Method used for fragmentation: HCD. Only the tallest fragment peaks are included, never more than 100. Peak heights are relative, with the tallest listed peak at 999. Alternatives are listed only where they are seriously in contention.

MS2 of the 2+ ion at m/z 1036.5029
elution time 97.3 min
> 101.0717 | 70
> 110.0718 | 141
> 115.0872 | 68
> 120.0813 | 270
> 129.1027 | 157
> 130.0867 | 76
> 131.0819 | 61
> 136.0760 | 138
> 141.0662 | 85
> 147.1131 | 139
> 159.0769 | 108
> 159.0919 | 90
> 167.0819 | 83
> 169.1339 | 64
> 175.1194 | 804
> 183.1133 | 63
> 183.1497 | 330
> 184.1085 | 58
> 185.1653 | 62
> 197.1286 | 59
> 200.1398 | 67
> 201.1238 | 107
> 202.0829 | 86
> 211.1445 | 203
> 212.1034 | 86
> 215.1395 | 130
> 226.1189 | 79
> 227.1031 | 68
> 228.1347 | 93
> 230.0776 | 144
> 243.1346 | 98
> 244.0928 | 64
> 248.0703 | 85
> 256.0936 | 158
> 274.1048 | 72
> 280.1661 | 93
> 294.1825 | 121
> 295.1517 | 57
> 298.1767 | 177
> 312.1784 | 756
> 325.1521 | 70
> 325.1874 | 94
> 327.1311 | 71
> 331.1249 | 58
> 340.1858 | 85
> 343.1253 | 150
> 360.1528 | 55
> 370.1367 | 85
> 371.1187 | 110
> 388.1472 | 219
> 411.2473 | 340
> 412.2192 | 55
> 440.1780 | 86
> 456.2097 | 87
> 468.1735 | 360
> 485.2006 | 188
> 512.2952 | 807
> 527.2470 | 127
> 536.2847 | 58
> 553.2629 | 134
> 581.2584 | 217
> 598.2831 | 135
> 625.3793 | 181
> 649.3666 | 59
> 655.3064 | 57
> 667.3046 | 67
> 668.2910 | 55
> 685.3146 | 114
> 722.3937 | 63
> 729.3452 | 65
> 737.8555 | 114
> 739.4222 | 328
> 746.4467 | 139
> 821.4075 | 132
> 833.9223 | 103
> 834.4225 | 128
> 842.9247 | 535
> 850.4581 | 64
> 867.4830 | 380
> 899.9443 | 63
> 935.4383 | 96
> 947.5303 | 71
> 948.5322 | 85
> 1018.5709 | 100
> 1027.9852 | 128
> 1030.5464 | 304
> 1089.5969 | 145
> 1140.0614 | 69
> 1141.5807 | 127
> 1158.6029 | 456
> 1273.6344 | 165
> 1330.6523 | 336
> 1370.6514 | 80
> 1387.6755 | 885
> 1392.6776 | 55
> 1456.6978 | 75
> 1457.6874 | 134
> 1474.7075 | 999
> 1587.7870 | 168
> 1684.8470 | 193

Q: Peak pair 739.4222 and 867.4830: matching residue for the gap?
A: Spacing 128.0608 -> glutamine (Q), residue mass 128.0586.

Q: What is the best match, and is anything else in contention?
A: GTDNPLSGGDQYQNITVHR
Confidence: 0.90

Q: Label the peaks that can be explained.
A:
101.0717	immonium Q
110.0718	immonium H
131.0819	a2
136.0760	immonium Y
141.0662	b2-H2O
159.0769	b2
175.1194	y1
183.1133	internal-LS-H2O
183.1497	internal-PL-CO
184.1085	internal-NP-CO
197.1286	internal-IT-H2O
200.1398	internal-NI-CO
201.1238	internal-LS
202.0829	internal-SGG
211.1445	internal-PL
212.1034	internal-NP
215.1395	internal-IT
228.1347	internal-NI
230.0776	internal-DN
244.0928	internal-DQ
256.0936	b3-H2O
274.1048	b3
280.1661	internal-PLS-H2O
295.1517	y2-NH3
298.1767	internal-PLS
312.1784	y2
325.1874	internal-NPL
327.1311	internal-DNP
331.1249	internal-TDN
360.1528	a4
370.1367	b4-H2O
371.1187	b4-NH3
388.1472	b4
411.2473	y3
412.2192	internal-NPLS
468.1735	b5-NH3
485.2006	b5
512.2952	y4
527.2470	internal-PLSGGD
581.2584	b6-NH3
598.2831	b6
625.3793	y5
667.3046	b7-H2O
668.2910	b7-NH3
685.3146	b7
722.3937	y6-NH3
729.3452	y13-NH3++
737.8555	y13++
739.4222	y6
833.9223	y15-H2O++
834.4225	y15-H2O++ iso1
842.9247	y15++
850.4581	y7-NH3
867.4830	y7
899.9443	y16++
1027.9852	precursor-NH3++
1030.5464	y8
1141.5807	y9-NH3
1158.6029	y9
1273.6344	y10
1330.6523	y11
1370.6514	y12-NH3
1387.6755	y12
1456.6978	y13-H2O
1457.6874	y13-NH3
1474.7075	y13
1587.7870	y14
1684.8470	y15